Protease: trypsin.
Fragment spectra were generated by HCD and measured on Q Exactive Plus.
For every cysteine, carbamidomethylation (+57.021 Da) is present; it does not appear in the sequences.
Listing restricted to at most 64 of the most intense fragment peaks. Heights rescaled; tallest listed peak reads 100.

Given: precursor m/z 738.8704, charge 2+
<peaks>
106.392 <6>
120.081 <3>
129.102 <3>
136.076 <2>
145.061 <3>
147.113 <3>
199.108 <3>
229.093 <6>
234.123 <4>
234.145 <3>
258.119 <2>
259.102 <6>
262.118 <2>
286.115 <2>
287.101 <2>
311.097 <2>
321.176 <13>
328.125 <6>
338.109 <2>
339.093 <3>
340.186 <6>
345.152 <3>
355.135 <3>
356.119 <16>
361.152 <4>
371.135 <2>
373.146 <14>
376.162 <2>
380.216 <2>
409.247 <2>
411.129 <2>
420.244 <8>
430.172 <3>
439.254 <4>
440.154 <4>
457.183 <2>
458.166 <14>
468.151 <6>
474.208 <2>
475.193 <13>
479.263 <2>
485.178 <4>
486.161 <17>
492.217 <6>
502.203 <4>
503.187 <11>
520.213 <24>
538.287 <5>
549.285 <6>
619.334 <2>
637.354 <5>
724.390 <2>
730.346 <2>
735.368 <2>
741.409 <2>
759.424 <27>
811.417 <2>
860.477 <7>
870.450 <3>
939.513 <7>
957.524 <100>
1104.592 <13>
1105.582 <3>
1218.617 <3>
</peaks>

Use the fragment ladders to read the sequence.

The precursor's neutral mass is 1475.726 Da, given m/z 738.8704 and charge 2+.

Stepping through the y ions from the C-terminus, beginning from water plus a proton (19.018):
y1 147.113: +128.095 = K
y2 234.145: +87.032 = S
y3 321.176: +87.031 = S
y4 420.244: +99.068 = V
y5 549.285: +129.041 = E
y7 759.424: +210.139 = maybe L/I + P; order not shown
y8 860.477: +101.053 = T
y9 957.524: +97.047 = P
y10 1104.592: +147.068 = F
Final y -> MH+: 372.14 = maybe W + W

b fragments, read from the N-terminus, starting with one proton (1.007):
b2 145.061: +144.054 = maybe G + S; order not shown
b3 259.102: +114.041 = N
b4 373.146: +114.044 = N
b5 520.213: +147.067 = F

Putting the steps together: [144.054 Da]NNFPT[210.139 Da]EVSSK. This is not a full sequence.

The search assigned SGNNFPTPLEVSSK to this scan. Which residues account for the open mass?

144.054 Da is SG, whose residues add up to 144.053.
210.139 Da is PL, whose residues add up to 210.137.
The whole peptide comes to 1475.726 Da, against 1475.726 measured.

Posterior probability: 99%
Annotation: 120.081 F immonium; 129.102 y1-18; 145.061 b2; 147.113 y1; 199.108 internal PT; 229.093 internal NN; 234.123 internal NF-28; 234.145 y2; 259.102 b3; 262.118 internal NF; 286.115 internal GNN; 321.176 y3; 340.186 internal PLE; 345.152 a4; 355.135 b4-18; 356.119 b4-17; 373.146 b4; 376.162 internal NNF; 380.216 y7(2+); 409.247 internal PTPL; 420.244 y4; 439.254 internal PLEV; 479.263 y9(2+); 492.217 a5; 502.203 b5-18; 503.187 b5-17; 520.213 b5; 538.287 internal PTPLE; 549.285 y5; 637.354 internal PTPLEV; 730.346 prec-17(2+); 741.409 y7-18; 759.424 y7; 860.477 y8; 939.513 y9-18; 957.524 y9; 1104.592 y10